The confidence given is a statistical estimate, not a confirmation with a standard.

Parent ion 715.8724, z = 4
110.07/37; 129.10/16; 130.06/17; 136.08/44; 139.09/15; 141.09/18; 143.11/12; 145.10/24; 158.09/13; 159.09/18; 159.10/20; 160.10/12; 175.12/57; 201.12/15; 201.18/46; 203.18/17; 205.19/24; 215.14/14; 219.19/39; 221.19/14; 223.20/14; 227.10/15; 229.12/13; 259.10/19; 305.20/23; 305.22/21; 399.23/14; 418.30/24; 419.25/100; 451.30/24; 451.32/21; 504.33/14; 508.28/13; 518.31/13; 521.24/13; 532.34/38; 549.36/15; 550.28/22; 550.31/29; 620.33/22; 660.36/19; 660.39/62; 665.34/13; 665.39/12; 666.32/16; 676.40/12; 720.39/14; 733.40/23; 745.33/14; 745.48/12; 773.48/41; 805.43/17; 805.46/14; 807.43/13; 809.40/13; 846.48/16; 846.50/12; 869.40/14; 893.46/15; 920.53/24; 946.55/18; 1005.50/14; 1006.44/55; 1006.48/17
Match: [+304.2054]-NLQLFMENK[+304.2054]QPEDDLFDR
Conf.: 0.90
Runners-up: none
Molecular formula: C112[13C]14H198N32[15N]2O39S; Intensity explained: 31%; Cleavages seen: 7 of 17; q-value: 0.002; Residues the ladder does not order: F5-Q10, P11-D14, L15-D17
Annotation: 158.09 [y1-NH3], 175.12 [y1], 419.25 [b1], 504.33 [a2], 521.24 [internal LFME], 532.34 [b2], 550.31 [y4], 660.39 [b3], 745.48 [a4], 773.48 [b4], 807.43 [internal MENK[+304.2054]], 1006.44 [y8]

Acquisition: Sample from Felis catus. Sample details: time: 7 days post-infection. Proteins were cut into peptides with trypsin. The peptides were measured on TripleTOF 5600.